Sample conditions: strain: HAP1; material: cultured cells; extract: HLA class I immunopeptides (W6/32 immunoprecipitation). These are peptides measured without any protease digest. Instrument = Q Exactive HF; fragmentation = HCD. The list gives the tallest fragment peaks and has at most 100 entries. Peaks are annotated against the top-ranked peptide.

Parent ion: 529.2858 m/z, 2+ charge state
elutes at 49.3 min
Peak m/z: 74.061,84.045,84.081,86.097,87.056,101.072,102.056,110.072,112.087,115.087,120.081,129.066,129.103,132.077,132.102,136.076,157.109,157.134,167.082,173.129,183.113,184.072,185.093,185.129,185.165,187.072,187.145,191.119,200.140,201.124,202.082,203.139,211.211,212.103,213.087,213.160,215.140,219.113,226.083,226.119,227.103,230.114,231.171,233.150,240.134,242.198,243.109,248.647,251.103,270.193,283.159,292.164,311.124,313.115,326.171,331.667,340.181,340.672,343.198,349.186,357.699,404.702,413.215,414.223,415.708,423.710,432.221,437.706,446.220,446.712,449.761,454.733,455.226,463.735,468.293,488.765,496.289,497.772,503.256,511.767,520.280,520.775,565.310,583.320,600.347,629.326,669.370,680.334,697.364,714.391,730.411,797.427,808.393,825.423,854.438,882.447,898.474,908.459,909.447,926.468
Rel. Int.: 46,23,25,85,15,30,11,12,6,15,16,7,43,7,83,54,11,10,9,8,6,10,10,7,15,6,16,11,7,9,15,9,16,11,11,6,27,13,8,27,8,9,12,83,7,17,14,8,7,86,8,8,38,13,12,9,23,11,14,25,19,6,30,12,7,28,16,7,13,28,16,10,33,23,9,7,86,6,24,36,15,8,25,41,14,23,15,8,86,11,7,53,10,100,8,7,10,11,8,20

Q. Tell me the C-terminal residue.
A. That is leucine or isoleucine (L/I).

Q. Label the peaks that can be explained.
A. 825.423 = b7; 270.193 = b2; 697.364 = b6; 496.289 = b4; 86.097 = Imm-L/I; 233.150 = y2; 132.102 = y1; 797.427 = a7; 74.061 = Imm-T; 583.320 = b5; 455.226 = b8-17^2; 413.215 = b7^2; 101.072 = Imm-Q; 215.140 = y2-18; 565.310 = b5-18; 349.186 = b6^2; 463.735 = b8^2; 84.045 = Imm-E-18; 340.181 = b6-18^2; 926.468 = b8; 242.198 = a2; 520.280 = precursor-18^2; 669.370 = a6; 87.056 = Imm-N; 202.082 = internal-SN; 343.198 = y3-18; 243.109 = internal-NQ; 908.459 = b8-18; 212.103 = internal-QT-18; 102.056 = Imm-E; 340.672 = b6-17^2; 184.072 = internal-SN-18; 454.733 = b8-18^2; 808.393 = b7-17; 898.474 = a8; 468.293 = a4; 230.114 = internal-QT; 248.647 = b4^2; 283.159 = b5-18^2; 680.334 = b6-17; 292.164 = b5^2; 520.775 = precursor-17^2; 909.447 = b8-17; 227.103 = internal-PE; 240.134 = b4-17^2; 404.702 = b7-17^2; 112.087 = Imm-R-17

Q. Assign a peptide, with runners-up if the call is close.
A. RLPESNQTL
Assignment confidence: near certain
Alternatives: -

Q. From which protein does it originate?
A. Tubulin-specific chaperone D (TBCD, Q9BTW9), residues 284 to 292.